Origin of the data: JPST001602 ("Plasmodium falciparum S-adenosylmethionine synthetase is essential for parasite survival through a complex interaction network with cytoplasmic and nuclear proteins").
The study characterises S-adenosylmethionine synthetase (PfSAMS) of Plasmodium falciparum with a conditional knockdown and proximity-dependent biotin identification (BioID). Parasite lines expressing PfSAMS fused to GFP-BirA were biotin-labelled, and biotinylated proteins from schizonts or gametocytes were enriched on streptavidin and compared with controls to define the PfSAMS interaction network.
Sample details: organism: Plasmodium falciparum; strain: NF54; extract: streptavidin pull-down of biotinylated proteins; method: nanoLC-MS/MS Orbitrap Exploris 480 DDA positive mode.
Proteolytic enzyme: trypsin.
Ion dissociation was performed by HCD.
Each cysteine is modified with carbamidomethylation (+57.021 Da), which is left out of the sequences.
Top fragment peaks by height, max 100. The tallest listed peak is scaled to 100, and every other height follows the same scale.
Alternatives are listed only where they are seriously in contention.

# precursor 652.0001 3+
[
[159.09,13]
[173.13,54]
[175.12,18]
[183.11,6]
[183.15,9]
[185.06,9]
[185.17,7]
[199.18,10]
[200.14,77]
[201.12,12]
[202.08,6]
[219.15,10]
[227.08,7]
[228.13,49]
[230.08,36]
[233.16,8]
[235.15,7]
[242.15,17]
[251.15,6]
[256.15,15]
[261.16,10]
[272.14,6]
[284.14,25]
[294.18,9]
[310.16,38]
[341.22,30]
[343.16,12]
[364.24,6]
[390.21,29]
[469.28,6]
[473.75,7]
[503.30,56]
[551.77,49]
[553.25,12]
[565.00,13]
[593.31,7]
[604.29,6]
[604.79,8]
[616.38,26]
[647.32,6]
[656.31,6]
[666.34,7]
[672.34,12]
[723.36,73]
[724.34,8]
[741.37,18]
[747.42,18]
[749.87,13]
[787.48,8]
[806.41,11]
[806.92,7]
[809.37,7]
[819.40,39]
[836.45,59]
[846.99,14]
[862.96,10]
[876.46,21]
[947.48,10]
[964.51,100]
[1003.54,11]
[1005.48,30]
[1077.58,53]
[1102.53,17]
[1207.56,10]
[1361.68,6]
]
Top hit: DNLLHMK(bio)EMIITNR
Assignment confidence: 90%
Modified residues: biotinylation on K7
Formula: C83H140N24O24S3
Calculated mass: 1952.9634 Da
Share of listed intensity explained: 27%
Bonds covered: 11 of 13
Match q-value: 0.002
Order not fixed by the main ion series: D1-N2, T12-N13
Identified fragments: 175.12 [y1]; 202.08 [a2]; 230.08 [b2]; 272.14 [y2-NH3]; 341.22 [internal NLL]; 343.16 [b3]; 390.21 [y3]; 503.30 [y4]; 593.31 [b5]; 604.29 [b8++]; 616.38 [y5]; 672.34 [y9-H2O++]; 724.34 [b6]; 741.37 [y10-NH3++]; 747.42 [y6]; 749.87 [y10++]; 806.41 [y11++]; 862.96 [y12++]; 876.46 [y7]; 1207.56 [b8]; 1361.68 [y9]